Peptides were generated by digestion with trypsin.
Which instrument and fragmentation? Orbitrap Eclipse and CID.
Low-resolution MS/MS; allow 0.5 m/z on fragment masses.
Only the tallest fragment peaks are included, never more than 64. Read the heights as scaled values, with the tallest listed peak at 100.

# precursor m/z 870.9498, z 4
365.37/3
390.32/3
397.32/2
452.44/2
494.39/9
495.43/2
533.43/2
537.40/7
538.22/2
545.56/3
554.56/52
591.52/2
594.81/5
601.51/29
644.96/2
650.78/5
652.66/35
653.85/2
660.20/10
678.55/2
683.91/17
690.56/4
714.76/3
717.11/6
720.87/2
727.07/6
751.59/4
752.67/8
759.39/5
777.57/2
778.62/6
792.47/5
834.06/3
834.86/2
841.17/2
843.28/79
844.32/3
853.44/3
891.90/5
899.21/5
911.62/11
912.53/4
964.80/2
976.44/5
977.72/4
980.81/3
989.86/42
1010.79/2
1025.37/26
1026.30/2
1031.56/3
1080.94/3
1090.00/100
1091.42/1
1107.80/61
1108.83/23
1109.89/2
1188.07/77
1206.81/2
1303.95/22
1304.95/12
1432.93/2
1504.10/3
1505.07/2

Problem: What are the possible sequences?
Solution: [TMTpro]-EVPGSEAARPEQEPPVAEPVPVC[Carbamidomethyl]TIFSQR
Assignment confidence: 99%

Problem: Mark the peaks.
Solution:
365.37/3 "unassigned"
390.32/3 "y3+"
397.32/2 "unassigned"
452.44/2 "unassigned"
494.39/9 "unassigned"
495.43/2 "unassigned"
533.43/2 "unassigned"
537.40/7 "y4+"
538.22/2 "y4+ 13C"
545.56/3 "unassigned"
554.56/52 "y9++"
591.52/2 "unassigned"
594.81/5 "unassigned"
601.51/29 "b9++"
644.96/2 "unassigned"
650.78/5 "unassigned"
652.66/35 "y11++"
653.85/2 "unassigned"
660.20/10 "unassigned"
678.55/2 "unassigned"
683.91/17 "unassigned"
690.56/4 "unassigned"
714.76/3 "b11++"
717.11/6 "y12++"
720.87/2 "unassigned"
727.07/6 "unassigned"
751.59/4 "y6+"
752.67/8 "y13++"
759.39/5 "unassigned"
777.57/2 "unassigned"
778.62/6 "b12++"
792.47/5 "unassigned"
834.06/3 "unassigned"
834.86/2 "unassigned"
841.17/2 "unassigned"
843.28/79 "b13++"
844.32/3 "unassigned"
853.44/3 "unassigned"
891.90/5 "b14++"
899.21/5 "y16++"
911.62/11 "y7+"
912.53/4 "y7+ 13C"
964.80/2 "unassigned"
976.44/5 "unassigned"
977.72/4 "unassigned"
980.81/3 "b16-H2O++"
989.86/42 "b16++"
1010.79/2 "unassigned"
1025.37/26 "b17++"
1026.30/2 "unassigned"
1031.56/3 "unassigned"
1080.94/3 "b18-H2O++"
1090.00/100 "b18++"
1091.42/1 "unassigned"
1107.80/61 "y9+"
1108.83/23 "y9+ 13C"
1109.89/2 "unassigned"
1188.07/77 "b20++"
1206.81/2 "y10+"
1303.95/22 "y11+"
1304.95/12 "y11+ 13C"
1432.93/2 "unassigned"
1504.10/3 "y13+"
1505.07/2 "y13+ 13C"

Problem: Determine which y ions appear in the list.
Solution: y3, y4, y6, y7, y9, y10, y11, y12, y13 and y16.